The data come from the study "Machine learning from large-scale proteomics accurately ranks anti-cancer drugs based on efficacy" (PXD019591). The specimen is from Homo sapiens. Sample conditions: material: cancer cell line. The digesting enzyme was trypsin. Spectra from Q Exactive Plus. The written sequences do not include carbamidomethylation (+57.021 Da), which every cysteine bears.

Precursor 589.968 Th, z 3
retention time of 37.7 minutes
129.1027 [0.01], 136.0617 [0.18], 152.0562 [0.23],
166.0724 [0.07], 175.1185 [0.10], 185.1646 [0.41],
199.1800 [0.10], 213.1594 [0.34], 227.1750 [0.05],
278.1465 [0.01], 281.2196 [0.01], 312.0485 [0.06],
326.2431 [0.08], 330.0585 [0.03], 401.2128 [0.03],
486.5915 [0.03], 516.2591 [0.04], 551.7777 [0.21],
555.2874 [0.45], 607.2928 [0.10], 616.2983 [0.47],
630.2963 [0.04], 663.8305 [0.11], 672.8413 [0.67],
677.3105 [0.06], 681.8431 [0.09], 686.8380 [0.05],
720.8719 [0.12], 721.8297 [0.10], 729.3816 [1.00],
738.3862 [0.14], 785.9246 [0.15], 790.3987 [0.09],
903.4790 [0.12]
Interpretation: VLLLEANRHS[Phospho]PGPER
Estimated probability: 0.99
Other contenders: none
Explained intensity: 73% | Cleavages seen: 5 of 14 | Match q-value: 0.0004 | Source protein: CAP-Gly domain-containing linker protein 2 (CLIP2, Q9UDT6) | Organism: Homo sapiens | Stretches of unproven order: V1-L2, L4-S10, P11-G12, P13-E14
Ion assignments:
175.1185	y1+
185.1646	a2+
199.1800	int LL-CO
213.1594	b2+
227.1750	int LL
278.1465	y5++
326.2431	b3+
401.2128	y3+
516.2591	y9-H3PO4++
551.7777	y10-H3PO4++
555.2874	y5+
616.2983	y11-H3PO4++
672.8413	y12-H3PO4++
721.8297	y12++
729.3816	y13-H3PO4++
785.9246	y14-H3PO4++